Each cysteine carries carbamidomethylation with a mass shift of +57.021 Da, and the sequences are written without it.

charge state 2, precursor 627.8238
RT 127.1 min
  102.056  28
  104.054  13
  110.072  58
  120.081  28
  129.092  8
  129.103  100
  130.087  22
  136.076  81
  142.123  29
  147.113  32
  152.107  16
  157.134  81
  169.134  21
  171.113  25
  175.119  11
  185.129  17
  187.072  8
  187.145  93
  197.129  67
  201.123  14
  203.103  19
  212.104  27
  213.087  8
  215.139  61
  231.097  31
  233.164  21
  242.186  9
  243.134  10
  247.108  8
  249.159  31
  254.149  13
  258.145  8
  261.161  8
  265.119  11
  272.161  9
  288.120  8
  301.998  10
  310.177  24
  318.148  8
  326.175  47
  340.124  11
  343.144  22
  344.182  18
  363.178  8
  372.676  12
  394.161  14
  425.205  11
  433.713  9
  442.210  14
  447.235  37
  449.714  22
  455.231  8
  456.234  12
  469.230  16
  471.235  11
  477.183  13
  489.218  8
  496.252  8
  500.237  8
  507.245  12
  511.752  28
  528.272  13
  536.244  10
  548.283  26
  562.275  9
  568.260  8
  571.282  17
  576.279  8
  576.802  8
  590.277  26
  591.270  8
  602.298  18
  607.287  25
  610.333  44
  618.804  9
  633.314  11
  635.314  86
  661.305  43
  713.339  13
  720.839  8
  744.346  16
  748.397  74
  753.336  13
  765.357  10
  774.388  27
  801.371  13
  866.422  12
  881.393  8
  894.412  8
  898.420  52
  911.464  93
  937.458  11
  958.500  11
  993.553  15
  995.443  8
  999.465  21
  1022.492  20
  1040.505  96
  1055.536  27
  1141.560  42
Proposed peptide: LTEYLSTHYK
P(correct): 99%
Modifications: none
Molecular formula: C58H87N13O18
Mass error: +3.1 ppm
Matched intensity: 53%
Bonds covered: 9 of 9
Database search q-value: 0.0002
Organism: Homo sapiens
Specificity: one end was not made by the enzyme
Interpreted peaks: 129.103 y1-H2O+, 1040.505 y8+, 187.145 a2+, 911.464 y7+, 635.314 y5+, 136.076 imm Y, 748.397 y6+, 197.129 b2-H2O+, 215.139 b2+, 110.072 imm H, 326.175 b3-H2O+, 1141.560 y9+, 447.235 y3+, 147.113 y1+, 231.097 int. TE, 511.752 y8-H2O++, 102.056 imm E, 548.283 y4+, 310.177 y2+, 130.087 y1-NH3+, 1022.492 y8-H2O+, 203.103 int. TE-CO, 344.182 b3+, 571.282 y9++, 201.123 int. LS, 394.161 int. TEY, 456.234 y7++, 507.245 b4+, 562.275 y9-H2O++, 213.087 int. TE-H2O

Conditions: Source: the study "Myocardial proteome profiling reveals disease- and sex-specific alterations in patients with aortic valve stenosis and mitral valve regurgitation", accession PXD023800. Derived from Homo sapiens. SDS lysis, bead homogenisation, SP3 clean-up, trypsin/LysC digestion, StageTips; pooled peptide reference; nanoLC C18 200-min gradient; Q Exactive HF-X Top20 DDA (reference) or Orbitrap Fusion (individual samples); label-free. The sample: run type: pooled QC; method: Q Exactive HF-X, label-free data-dependent acquisition, unfractionated. The digestion used trypsin. Fragmentation | HCD.